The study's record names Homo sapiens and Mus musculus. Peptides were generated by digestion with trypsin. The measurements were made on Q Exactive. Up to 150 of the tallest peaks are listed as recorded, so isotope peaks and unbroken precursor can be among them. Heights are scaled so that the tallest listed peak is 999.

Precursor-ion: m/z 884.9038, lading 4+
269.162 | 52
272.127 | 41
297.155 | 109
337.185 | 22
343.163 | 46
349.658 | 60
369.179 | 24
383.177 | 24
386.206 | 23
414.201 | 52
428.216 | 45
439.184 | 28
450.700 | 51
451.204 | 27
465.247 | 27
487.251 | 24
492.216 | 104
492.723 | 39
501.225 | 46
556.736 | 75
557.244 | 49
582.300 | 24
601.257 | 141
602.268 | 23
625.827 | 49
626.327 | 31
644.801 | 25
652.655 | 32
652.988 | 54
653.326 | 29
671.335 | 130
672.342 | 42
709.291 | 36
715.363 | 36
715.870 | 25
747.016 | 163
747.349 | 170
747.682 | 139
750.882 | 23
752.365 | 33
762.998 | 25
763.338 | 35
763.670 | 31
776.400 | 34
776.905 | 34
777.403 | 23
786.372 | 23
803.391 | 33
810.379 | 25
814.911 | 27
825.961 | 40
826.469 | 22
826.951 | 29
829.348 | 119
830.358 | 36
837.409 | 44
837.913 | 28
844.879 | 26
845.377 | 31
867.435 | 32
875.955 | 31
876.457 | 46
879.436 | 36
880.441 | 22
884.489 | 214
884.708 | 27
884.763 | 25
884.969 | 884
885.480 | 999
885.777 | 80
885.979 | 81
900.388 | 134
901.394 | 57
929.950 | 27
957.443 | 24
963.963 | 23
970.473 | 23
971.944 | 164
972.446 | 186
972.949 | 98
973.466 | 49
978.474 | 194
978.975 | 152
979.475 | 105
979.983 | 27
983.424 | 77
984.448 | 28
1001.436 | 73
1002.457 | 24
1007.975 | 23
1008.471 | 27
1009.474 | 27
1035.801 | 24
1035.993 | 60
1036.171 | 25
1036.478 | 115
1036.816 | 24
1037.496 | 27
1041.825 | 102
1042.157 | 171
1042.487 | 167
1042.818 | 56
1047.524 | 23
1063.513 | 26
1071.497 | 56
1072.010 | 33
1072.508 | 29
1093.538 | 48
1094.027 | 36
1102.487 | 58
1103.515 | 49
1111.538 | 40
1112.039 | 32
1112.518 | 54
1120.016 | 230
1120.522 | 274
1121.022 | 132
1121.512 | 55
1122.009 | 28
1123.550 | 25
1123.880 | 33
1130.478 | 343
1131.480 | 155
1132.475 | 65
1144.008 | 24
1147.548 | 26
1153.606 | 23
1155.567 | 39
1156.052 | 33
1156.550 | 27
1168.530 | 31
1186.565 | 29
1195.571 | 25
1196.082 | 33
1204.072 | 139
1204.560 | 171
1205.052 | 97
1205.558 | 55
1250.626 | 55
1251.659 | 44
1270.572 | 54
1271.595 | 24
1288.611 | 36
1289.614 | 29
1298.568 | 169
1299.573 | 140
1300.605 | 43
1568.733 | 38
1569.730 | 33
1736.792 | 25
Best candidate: DRAEEPMATEPAPAGAPGDLGSQPPAAKDPSPSVQG with a calcium ion in place of two protons (+37.947 Da); the site is not settled
Reliability: 0.40
Alternatives: none
Fragment assignments: {"272.13": "internal SPS", "297.16": "internal APAG", "337.19": "internal PAPA", "349.66": "b6^2", "369.18": "internal PSPS", "386.21": "internal LGSQ", "428.22": "internal KDPS", "450.70": "b8^2", "451.20": "b8^2 iso1", "465.25": "internal PAPAGA", "487.25": "y5", "492.22": "b9-18^2", "501.23": "b9^2", "556.74": "b10-18^2", "601.26": "b5", "625.83": "y13^2", "626.33": "y13^2 iso1", "671.34": "y7", "672.34": "y7 iso1", "786.37": "y8", "829.35": "b7", "830.36": "b7 iso1", "900.39": "b8", "901.39": "b8 iso1", "971.94": "y20^2", "972.45": "y20^2 iso1", "972.95": "y20^2 iso2", "983.42": "b9-18", "1001.44": "b9", "1035.99": "y22^2", "1071.50": "y23^2", "1102.49": "a10", "1120.02": "y24^2", "1120.52": "y24^2 iso1", "1121.02": "y24^2 iso2", "1130.48": "b10", "1131.48": "b10 iso1", "1132.48": "b10 iso2", "1153.61": "y12", "1204.07": "y26^2", "1250.63": "y13", "1270.57": "a12", "1298.57": "b12", "1299.57": "b12 iso1"}